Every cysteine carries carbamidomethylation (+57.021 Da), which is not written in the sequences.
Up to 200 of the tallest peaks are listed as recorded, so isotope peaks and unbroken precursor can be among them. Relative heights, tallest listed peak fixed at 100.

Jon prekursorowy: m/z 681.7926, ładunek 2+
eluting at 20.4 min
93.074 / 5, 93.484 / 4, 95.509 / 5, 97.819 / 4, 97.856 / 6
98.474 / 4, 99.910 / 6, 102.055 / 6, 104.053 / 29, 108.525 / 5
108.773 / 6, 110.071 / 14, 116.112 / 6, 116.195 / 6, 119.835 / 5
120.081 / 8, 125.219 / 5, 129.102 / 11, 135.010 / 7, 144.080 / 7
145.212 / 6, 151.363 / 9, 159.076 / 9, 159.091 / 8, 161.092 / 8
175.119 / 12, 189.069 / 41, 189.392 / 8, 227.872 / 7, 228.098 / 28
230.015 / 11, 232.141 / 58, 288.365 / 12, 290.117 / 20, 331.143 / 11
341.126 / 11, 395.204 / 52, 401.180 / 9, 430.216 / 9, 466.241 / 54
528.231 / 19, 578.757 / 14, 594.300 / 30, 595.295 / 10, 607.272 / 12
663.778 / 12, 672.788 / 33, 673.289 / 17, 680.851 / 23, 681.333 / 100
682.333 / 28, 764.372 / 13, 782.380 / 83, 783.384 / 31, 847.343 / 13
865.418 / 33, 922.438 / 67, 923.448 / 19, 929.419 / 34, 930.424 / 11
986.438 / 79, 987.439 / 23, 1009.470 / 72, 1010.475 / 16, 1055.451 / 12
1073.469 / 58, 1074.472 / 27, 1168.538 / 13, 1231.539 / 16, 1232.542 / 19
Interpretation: MGTSGM[+15.9949]TSQAYGR
Posterior probability: 99%
PTMs: oxidation on M6
Bonds covered: 11 of 12
Observed mass: 1361.571 Da
Order not shown by the fragments: T7-S8
What each peak is:
782.38 y7
986.44 y9
1009.47 y10-64
922.44 y9-64
232.14 y2
1073.47 y10
466.24 y4
395.20 y3
189.07 b2
929.42 y8
672.79 parent-18^2
865.42 y8-64
783.38 y7 M+1
594.30 y5
104.05 immonium M
1074.47 y10 M+1
987.44 y9 M+1
290.12 b3
528.23 y10-18^2
923.45 y9-64 M+1
1232.54 y12 M+1
673.29 parent-18^2 M+1
1010.48 y10-64 M+1
1231.54 y12
578.76 y11-18^2
764.37 y7-18
1055.45 y10-18
607.27 y12-18^2
175.12 y1
930.42 y8 M+1
159.08 internal GT

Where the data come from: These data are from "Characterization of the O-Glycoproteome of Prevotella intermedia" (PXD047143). Species: Prevotella intermedia ATCC 25611 = DSM 20706. The sample: strain: ATCC 25611. Digestion: trypsin. Spectrometer: Orbitrap Fusion Lumos.